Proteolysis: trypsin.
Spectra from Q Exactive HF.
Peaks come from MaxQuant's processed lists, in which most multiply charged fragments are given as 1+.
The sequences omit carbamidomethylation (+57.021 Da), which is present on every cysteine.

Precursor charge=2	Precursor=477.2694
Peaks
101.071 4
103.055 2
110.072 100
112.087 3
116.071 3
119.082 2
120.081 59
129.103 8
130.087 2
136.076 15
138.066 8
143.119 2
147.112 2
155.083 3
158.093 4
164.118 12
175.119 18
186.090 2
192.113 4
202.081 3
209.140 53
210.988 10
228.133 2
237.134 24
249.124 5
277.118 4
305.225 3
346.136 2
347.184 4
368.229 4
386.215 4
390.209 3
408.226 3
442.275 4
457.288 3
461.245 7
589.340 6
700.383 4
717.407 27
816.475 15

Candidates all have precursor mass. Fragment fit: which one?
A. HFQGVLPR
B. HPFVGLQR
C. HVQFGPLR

Candidate C. b and y ions matched in the spectrum: 3 for A, 3 for B and 7 for C.

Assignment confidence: very high, 99%
Interpreted peaks: y1 = 175.12, y4 = 442.28, y5 = 589.34, y6 = 717.41, y7 = 816.48, b2 = 237.13, b7 2+ = 390.21, y1-NH3 = 158.09, y3-NH3 = 368.23, y6-NH3 = 700.38, b3-H2O = 347.18, a2 = 209.14, internal-GP = 155.08, internal-VQ = 228.13, Q immonium = 101.07, H immonium = 110.07, R-NH3 immonium = 112.09, F immonium = 120.08